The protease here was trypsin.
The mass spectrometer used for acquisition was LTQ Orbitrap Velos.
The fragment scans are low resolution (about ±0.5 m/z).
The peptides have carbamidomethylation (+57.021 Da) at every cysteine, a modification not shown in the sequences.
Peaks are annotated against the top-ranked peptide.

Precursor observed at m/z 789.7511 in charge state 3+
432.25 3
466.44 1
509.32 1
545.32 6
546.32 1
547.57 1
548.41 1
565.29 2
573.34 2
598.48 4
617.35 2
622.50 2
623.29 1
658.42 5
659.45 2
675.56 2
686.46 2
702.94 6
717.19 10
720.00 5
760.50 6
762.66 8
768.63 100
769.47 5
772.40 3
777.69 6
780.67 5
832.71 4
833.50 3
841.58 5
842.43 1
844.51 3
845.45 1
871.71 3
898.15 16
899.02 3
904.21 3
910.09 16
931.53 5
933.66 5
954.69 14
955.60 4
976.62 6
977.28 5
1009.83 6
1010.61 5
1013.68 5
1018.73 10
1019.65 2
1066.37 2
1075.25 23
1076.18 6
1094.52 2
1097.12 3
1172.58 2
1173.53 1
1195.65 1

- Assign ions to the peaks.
    545.32 y4
  658.42 y5
  844.51 y6
  931.53 y7
  1195.65 y9
  598.48 y9^2
  720.00 y11^2
  777.69 y12^2
  841.58 y13^2
  898.15 y14^2
  954.69 y15^2
  1018.73 y16^2
  1075.25 y17^2
  717.19 y17^3
  686.46 b6
  762.66 b13^2
  1097.12 b18^2
  768.63 y12-H2O^2
  546.32 y4 M+1
  659.45 y5 M+1
  845.45 y6 M+1

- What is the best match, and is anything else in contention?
  AM(+15.99)LQLLQDKDTYSWLLKER [near certain, 99%]

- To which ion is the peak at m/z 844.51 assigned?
  m/z 844.51 is labelled y6, which refers to the last 6 residues (WLLKER), charge 1+.

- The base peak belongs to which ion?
  mz=768.63; ion=y12-H2O^2; description=the last 12 residues (DKDTYSWLLKER), charge 2+ after loss of water